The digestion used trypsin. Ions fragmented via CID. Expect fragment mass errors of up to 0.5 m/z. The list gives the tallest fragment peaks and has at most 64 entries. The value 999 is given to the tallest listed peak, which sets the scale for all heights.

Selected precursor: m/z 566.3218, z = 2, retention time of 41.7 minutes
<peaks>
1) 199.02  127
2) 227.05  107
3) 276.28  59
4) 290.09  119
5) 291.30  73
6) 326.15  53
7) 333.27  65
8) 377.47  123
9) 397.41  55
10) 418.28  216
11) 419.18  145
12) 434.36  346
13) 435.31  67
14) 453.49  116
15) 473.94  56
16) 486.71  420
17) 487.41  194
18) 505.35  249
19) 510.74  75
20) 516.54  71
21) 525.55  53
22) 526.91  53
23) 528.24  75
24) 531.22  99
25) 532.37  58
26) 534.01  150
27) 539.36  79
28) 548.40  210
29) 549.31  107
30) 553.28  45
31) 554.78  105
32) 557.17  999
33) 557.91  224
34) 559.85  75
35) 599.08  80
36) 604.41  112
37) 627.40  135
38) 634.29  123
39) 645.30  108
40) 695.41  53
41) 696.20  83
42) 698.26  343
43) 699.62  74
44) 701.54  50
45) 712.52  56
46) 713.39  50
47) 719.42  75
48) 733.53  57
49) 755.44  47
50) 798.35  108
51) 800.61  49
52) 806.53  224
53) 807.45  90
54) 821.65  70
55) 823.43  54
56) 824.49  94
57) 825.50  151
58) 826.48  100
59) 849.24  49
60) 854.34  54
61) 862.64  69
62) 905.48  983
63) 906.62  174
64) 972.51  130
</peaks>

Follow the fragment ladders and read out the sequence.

Since the precursor at m/z 566.3218 has charge 2+, its neutral mass is 1130.629 Da.

y-ion series, C-terminus onward, starting at 19.018 (water plus a proton):
y2 276.28: +257.26 = perhaps A + W, or E + K/Q, or R + T (order unknown)
y3 377.47: +101.19 = T
y4 434.36: +56.89 = G
y5 505.35: +70.99 = A
y6 604.41: +99.06 = V
y7 719.42: +115.01 = D
y8 806.53: +87.11 = S
y9 905.48: +98.95 = V
Delta mass, final y ion to intact peptide (MH+): 226.16 = perhaps E + P, or L/I + L/I (order unknown)

b-ion series, N-terminus onward, starting at 1.007 (a proton):
b2 227.05: +226.04 = perhaps E + P, or L/I + L/I (order unknown)
b3 326.15: +99.10 = V
b5 528.24: +202.09 = perhaps A + M, or C + V, or D + S, or T + T (order unknown)
b6 627.40: +99.16 = V
b7 698.26: +70.86 = A
b8 755.44: +57.18 = G
Remaining mass between the last b ion and MH+ - H2O: 358.19 = a gap (residues unknown)

Partial sequence: {226.04}VSDVAGT{257.26}.

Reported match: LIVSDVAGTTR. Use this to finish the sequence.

226.04: LI, 226.168 by calculation
257.26: TR, 257.149 by calculation
The whole peptide comes to 1130.630 Da, against 1130.629 measured.

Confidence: 0.99
Fragment ions:
  227.05 b2
  276.28 y2
  326.15 b3
  377.47 y3
  434.36 y4
  435.31 y4 13C
  453.49 y9 2+
  487.41 y5-H2O
  505.35 y5
  528.24 b5
  557.17 prec-H2O 2+
  604.41 y6
  627.40 b6
  698.26 b7
  701.54 y7-H2O
  719.42 y7
  755.44 b8
  806.53 y8
  807.45 y8 13C
  905.48 y9
  906.62 y9 13C